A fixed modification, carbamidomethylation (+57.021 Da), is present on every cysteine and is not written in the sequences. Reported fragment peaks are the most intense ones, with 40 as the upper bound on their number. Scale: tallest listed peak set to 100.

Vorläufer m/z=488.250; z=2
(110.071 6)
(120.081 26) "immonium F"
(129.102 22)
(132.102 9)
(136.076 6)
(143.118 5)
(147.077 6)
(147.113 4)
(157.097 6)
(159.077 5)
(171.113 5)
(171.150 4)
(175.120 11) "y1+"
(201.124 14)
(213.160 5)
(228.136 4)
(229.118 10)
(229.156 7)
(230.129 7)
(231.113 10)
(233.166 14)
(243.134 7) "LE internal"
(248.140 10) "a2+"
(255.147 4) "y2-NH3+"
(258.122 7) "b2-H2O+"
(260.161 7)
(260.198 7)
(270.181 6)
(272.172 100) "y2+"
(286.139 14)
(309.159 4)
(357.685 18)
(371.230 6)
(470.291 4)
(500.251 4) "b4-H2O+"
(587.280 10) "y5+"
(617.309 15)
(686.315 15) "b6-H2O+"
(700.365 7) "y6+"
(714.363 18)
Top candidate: QFLEADPR, confident
Calculated mass: 974.4821 Da | Matched intensity: 45% | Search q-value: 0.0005 | Precursor neutral mass: 974.485 Da | Order not fixed by the main ion series: Q1-F2, E4-D6

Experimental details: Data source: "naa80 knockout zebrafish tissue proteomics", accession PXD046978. Species sampled: Danio rerio. The sample: material: gut; genotype: wild type. The protease used was trypsin. MS2 spectra: HCD, acquired on Orbitrap Exploris 480.